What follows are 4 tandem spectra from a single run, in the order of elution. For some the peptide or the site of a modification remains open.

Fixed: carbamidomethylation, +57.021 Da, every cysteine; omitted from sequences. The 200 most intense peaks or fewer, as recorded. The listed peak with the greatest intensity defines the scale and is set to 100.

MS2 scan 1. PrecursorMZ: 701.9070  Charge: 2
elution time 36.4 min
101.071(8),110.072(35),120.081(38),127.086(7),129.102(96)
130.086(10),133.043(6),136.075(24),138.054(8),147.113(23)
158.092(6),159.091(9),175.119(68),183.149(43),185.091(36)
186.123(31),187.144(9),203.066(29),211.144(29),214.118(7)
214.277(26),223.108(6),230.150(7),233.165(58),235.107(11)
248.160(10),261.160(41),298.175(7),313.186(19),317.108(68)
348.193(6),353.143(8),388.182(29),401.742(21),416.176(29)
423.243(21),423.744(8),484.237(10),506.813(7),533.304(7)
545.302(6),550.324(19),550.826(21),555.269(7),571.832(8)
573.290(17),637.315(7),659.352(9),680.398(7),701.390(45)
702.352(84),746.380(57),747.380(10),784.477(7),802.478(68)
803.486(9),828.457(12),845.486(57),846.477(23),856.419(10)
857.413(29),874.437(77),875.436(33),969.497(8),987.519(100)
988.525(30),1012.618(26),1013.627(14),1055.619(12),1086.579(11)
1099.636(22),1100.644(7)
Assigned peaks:
147.113,y1 +K
248.160,y2 +T
533.304,y5 +GGK[+43.0058]
845.486,y8 +PSK
423.243,y8²⁺
1055.619,y10 +PL
571.832,y11²⁺ +S
261.160,b2 +IF
348.193,b3 +S
129.102,y1-H2O
130.086,y1-NH3
230.150,y2-H2O
828.457,y8-NH3
233.165,a2
298.175,internal SPL
313.186,internal PSK
120.081,Imm-F
423.744,y8²⁺ isotope
Match: IFSPLPSKGGK[+43.0058]TK
P(correct): 0.70
Other possibilities: IFSPLPSK[+43.0058]GGKTK - 0.10

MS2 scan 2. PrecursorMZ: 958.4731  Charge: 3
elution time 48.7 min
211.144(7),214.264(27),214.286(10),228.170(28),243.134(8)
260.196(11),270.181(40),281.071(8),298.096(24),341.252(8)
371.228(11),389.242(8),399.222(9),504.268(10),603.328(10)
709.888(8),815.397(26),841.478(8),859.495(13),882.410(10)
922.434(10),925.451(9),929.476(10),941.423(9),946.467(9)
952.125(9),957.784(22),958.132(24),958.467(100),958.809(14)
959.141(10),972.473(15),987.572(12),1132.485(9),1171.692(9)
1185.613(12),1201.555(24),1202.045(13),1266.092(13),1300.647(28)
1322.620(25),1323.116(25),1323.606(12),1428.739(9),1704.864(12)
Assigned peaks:
815.397,y7
1185.613,y10 +EKI
1300.647,y11 +D
1428.739,y12 +K
1704.864,y14 +YL
298.096,b2 +CH
972.473,b17²⁺
929.476,y16-NH3²⁺
952.125,p-NH3³⁺
371.228,internal EKI
Match: CHDGSKPSQVAYLKDEKIFTTGFSR as its M+2 isotope
P(correct): 0.75
Other possibilities: CHDGSKPSQ[+0.9840]VAYLKDEKIFTTGFSR as its M+1 isotope - 0.15

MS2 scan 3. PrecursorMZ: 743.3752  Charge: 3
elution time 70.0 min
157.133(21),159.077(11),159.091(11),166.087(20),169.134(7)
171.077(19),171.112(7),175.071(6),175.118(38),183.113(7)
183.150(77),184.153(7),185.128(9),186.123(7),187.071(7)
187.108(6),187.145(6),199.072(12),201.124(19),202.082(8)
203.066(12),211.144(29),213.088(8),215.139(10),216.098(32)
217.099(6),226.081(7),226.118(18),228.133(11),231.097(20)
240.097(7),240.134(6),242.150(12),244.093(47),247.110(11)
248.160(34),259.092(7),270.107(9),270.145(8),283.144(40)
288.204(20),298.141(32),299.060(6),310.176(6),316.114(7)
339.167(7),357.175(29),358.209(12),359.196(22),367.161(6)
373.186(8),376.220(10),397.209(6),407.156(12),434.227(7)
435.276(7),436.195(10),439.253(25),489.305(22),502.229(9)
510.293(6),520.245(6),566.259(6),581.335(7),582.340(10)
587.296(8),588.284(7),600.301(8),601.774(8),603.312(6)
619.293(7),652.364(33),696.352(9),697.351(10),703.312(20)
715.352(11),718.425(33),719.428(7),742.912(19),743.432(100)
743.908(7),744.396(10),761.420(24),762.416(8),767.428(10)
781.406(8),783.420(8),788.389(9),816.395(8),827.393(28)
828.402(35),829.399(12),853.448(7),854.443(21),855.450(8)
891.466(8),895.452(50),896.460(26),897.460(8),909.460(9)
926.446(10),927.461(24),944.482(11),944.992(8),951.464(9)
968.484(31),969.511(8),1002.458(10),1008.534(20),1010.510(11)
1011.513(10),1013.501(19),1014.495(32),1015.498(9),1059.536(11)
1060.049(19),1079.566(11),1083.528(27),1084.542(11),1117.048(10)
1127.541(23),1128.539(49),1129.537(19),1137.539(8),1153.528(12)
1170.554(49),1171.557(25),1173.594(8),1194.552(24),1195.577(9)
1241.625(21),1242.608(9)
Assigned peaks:
248.160,y2 +TK
376.220,y3 +Q
489.305,y4 +L
652.364,y5 +Y
781.406,y6 +E
895.452,y7 +N
1008.534,y8 +L
1079.566,y9 +A
216.098,b2 +QS
926.446,b17²⁺
358.209,y3-H2O
359.196,y3-NH3
199.072,b2-NH3
587.296,b6-H2O
588.284,b6-NH3
703.312,b7-NH3
816.395,b8-NH3
1002.458,b10-NH3
566.259,b11-NH3²⁺
601.774,b12-NH3²⁺
217.099,b2 isotope
896.460,y7 isotope
897.460,y7 2nd isotope
Match: QSGFGKDLGEEALNEYLQTK as its M+1 isotope
P(correct): 0.90
Other possibilities: none in contention

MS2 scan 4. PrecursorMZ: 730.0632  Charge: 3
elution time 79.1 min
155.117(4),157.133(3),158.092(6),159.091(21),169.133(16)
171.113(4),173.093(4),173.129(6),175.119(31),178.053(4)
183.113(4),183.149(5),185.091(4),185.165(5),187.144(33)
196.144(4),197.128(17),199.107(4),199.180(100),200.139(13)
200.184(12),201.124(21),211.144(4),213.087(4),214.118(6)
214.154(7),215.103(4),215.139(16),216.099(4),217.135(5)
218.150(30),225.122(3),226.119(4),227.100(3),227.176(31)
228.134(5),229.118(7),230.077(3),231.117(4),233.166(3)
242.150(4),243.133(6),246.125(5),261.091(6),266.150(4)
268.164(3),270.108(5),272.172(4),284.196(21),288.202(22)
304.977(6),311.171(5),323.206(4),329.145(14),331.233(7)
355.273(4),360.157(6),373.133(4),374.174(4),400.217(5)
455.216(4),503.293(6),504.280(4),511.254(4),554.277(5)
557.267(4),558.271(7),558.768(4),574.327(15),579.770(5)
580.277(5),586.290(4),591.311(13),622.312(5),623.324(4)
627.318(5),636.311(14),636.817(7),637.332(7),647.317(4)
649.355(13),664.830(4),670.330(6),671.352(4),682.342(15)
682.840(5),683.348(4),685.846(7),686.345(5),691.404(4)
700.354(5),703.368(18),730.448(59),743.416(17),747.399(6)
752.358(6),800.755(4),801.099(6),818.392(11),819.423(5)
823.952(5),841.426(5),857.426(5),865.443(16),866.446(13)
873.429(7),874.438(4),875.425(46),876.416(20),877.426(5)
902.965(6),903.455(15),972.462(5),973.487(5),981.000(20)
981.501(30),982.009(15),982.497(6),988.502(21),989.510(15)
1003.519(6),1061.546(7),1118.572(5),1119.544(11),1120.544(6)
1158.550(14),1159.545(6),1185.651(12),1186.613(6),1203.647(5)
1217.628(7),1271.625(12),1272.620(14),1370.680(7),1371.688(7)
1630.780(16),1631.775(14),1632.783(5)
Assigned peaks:
218.150,y2 +AK
331.233,y3 +L
591.311,y5 +ME
1185.651,y10
902.965,y15²⁺
981.000,y17²⁺ +GV
227.176,b2 +LI
284.196,b3 +G
200.139,y2-H2O
201.124,y2-NH3
199.180,a2
360.157,internal VME
374.174,internal MEL
159.091,Imm-W
200.184,a2 isotope
981.501,y17²⁺ isotope
982.009,y17²⁺ 2nd isotope
Match: LIGVCSESRPVWIVMELAK as its M+1 isotope
P(correct): 0.75
Other possibilities: none in contention

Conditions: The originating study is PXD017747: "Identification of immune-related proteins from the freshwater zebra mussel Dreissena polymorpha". The specimen is from Dreissena polymorpha. Proteolysis was carried out with trypsin. Instrument of acquisition: Q Exactive HF.